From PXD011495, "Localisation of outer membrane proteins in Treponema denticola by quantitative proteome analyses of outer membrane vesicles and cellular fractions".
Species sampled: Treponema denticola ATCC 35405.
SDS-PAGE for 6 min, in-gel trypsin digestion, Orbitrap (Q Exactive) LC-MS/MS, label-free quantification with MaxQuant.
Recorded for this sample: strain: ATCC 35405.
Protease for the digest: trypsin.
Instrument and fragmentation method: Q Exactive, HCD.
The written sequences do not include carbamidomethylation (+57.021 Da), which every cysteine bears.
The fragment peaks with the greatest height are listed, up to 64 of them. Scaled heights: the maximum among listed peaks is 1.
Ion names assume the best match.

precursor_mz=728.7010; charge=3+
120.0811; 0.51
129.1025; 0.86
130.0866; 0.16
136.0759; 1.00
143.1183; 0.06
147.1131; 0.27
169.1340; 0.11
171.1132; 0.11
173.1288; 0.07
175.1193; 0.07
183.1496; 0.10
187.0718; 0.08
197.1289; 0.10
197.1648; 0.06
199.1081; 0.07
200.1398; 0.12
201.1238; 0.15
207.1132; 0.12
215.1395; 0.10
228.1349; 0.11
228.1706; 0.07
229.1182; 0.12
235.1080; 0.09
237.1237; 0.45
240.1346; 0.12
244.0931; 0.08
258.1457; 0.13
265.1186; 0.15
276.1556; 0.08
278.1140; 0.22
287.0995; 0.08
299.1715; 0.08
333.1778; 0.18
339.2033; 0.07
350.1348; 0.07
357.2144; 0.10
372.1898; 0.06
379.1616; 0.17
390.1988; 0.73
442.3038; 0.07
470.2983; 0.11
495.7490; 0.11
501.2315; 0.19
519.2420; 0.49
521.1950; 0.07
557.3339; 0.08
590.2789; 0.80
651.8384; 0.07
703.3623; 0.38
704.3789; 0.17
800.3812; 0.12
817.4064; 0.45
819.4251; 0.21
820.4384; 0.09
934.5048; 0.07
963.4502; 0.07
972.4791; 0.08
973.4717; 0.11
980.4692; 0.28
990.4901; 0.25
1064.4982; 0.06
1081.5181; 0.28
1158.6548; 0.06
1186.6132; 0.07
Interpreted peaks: y1 (147.1131) | y2 (276.1556) | y3 (333.1778) | y4 (390.1988) | y5 (519.2420) | y6 (590.2789) | y7 (703.3623) | y8 (817.4064) | y9 (980.4692) | y10 (1081.5181) | b2 (228.1706) | b3 (357.2144) | b4 (470.2983) | b5 (557.3339) | b7 (819.4251) | b9 (990.4901) | b9 2+ (495.7490) | y1-H2O (129.1025) | y1-NH3 (130.0866) | y2-H2O (258.1457) | y4-H2O (372.1898) | y5-H2O (501.2315) | y8-NH3 (800.3812) | y9-NH3 (963.4502) | y10-NH3 (1064.4982) | b3-H2O (339.2033) | b9-H2O (972.4791) | b9-NH3 (973.4717) | b11-H2O (1186.6132) | a4 (442.3038) | internal-GL-CO (143.1183) | internal-GL (171.1132) | internal-LS-CO (173.1288) | internal-EG (187.0718) | internal-LT-H2O (197.1289) | internal-NL-CO (200.1398) | internal-LS (201.1238) | internal-SF-CO (207.1132) | internal-LT (215.1395) | internal-NL (228.1349) | internal-VE (229.1182) | internal-SF (235.1080) | internal-TY-CO (237.1237) | internal-EGG (244.0931) | internal-TY (265.1186) | internal-YN (278.1140) | internal-DNG (287.0995) | internal-NLA (299.1715) | internal-SFD (350.1348) | internal-TYN (379.1616) | immonium F (120.0811) | immonium Y (136.0759)
Candidate: KVELSFDNGLTYNLAEGGEK - 99%
Modifications: none | Theoretical neutral mass: 2183.0746 Da | Mass error: +3.0 ppm | Matched intensity: 91% | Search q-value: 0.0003 | Protein: BNR domain protein (TDE_2709, Q73J67) | Residues: 962-981 | Species: Treponema denticola | Precursor neutral mass: 2183.081 Da | Stretches of unproven order: K1-V2, F6-D7, N8-G9